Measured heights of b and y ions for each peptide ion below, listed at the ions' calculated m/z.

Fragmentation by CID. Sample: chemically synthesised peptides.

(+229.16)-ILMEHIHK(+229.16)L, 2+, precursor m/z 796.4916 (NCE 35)
343.254 19 b1
427.244 1 b5++
438.784 2 y5++
456.338 24 b2
489.360 33 y2
552.315 2 b7++
568.826 5 y7++
587.379 20 b3
625.368 17 y8++
626.419 76 y3
716.421 69 b4
730.944 100 b8++
739.503 58 y4
853.480 46 b5
876.562 42 y5
966.564 45 b6
1005.604 22 y6
1103.623 24 b7
1136.645 25 y7
1249.729 29 y8

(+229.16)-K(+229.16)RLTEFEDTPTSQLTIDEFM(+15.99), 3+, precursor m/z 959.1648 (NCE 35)
313.122 11 y2
442.164 3 y3
479.334 1 b4++
543.855 5 b5++
557.191 10 y4
587.428 10 b1
617.390 4 b6++
670.275 9 y5
681.911 13 b7++
739.424 100 b8++
743.529 4 b2
771.323 13 y6
789.948 43 b9++
838.475 4 b10++
884.407 35 y7
888.998 32 b11++
932.514 35 b12++
996.544 58 b13++
1012.466 4 y8
1053.086 91 b14++
1086.703 8 b5
1099.498 3 y9
1103.610 56 b15++
1145.033 3 y19++
1160.152 94 b16++
1200.545 3 y10
1217.665 68 b17++
1233.772 5 b6
1282.186 80 b18++
1297.598 11 y11
1355.721 42 b19++
1362.815 4 b7
1398.646 8 y12
1477.842 10 b8
1578.889 1 b9

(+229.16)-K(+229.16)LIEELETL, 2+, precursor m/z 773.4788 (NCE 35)
471.823 11 b4++
536.344 37 b5++
587.428 3 b1
592.886 30 b6++
657.408 100 b7++
700.512 3 b2
707.932 51 b8++
813.596 4 b3
942.639 4 b4
1071.681 5 b5
1184.766 5 b6
1313.808 4 b7